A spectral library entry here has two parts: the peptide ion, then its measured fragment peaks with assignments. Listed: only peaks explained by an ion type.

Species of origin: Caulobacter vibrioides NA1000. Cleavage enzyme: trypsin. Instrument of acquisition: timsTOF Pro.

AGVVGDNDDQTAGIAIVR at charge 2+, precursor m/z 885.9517
274.191 449 y2
384.227 203 b5
387.275 141 y3
458.308 999 y4
499.256 203 b6
571.394 144 y5
628.410 440 y6
699.448 347 y7
772.397 575 y15^2
800.495 292 y8
Confidence in the match: 0.99

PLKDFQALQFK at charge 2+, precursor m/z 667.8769
211.142 55 b2
294.179 63 y2
347.170 36 internal FQA
404.233 35 y3-18
422.245 36 y3
454.269 129 b4
535.325 79 y4
554.298 34 y9-17^2
585.826 36 b10-18^2
594.821 57 b10^2
601.334 42 b5
606.358 42 y5
658.864 43 precursor-18^2
729.397 90 b6
734.428 67 y6
881.487 352 y7
913.514 95 b8
996.517 287 y8
1124.612 999 y9
1237.696 49 y10
Confidence in the match: 0.99

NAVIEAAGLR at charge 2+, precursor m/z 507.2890
257.158 24 a3
267.144 32 b3-18
268.128 40 b3-17
285.154 168 b3
345.221 87 y3
398.243 14 b4
416.263 78 y4
487.299 273 y5
498.280 39 precursor-18^2
598.331 43 y6-18
616.341 643 y6
711.422 14 y7-18
729.424 999 y7
828.494 409 y8
899.539 13 y9
Confidence in the match: 0.99

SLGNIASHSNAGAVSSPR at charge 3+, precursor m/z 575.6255
296.138 76 internal ASH
355.160 65 b4-17
372.190 63 b4
428.224 63 y4-18
446.238 121 y4
468.243 106 b5-17
482.235 63 b10-18^2
485.276 62 b5
541.774 264 y11^2
611.796 143 y13-18^2
616.338 63 y6
673.366 273 y7
677.356 138 y14^2
754.376 226 y16-17^2
763.370 268 b8-17
819.416 75 y17^2
858.448 90 y9
945.471 187 y10
1467.743 304 y15
1506.740 283 y16-18
1524.758 999 y16
Confidence in the match: 0.99